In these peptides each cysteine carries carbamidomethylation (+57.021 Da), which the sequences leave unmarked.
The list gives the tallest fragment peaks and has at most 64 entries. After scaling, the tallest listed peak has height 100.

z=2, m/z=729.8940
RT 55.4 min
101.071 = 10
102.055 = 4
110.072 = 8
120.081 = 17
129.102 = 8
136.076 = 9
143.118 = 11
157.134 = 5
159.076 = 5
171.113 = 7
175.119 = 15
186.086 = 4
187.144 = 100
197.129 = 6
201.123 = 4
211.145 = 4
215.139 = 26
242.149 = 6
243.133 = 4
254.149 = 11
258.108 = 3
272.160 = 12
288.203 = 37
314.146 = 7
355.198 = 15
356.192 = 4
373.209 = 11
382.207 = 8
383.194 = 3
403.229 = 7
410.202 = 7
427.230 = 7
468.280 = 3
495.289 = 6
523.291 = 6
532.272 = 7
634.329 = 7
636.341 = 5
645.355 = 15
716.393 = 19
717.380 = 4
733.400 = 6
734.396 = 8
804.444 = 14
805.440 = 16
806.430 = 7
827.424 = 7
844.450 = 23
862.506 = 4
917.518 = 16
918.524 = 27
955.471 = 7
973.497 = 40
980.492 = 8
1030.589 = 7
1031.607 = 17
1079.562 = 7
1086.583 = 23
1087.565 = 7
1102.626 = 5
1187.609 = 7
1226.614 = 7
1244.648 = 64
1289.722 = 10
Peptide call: TIGTIEQALEDLR (prob. 99%)
Modifications: none | Molecular formula: C62H107N17O23 | Matched intensity: 61% | Backbone bonds with an ion: 11 of 12 | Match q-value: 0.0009 | Taxon: Pseudoramibacter alactolyticus | Stretches of unproven order: T1-I2
Marked peaks: y1 at 175.119 | y2 at 288.203 | y3 at 403.229 | y4 at 532.272 | y5 at 645.355 | y6 at 716.393 | y7 at 844.450 | y8 at 973.497 | y9 at 1086.583 | y11 at 1244.648 | b2 at 215.139 | b3 at 272.160 | b4 at 373.209 | y7-17 at 827.424 | b2-18 at 197.129 | b3-18 at 254.149 | b4-18 at 355.198 | b5-18 at 468.280 | a2 at 187.144 | int(IG-28) at 143.118 | int(GT) at 159.076 | int(IG) at 171.113 | int(IE) at 243.133 | int(EQ) at 258.108 | imm(Q) at 101.071 | imm(E) at 102.055

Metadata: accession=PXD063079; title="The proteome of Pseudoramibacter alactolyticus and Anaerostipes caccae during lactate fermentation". Organisms in this study: Anaerostipes caccae and Pseudoramibacter alactolyticus. Sample details: material: cells; time: mid-exponential phase. Proteins were digested with trypsin. How were the spectra acquired? On Q Exactive, using HCD.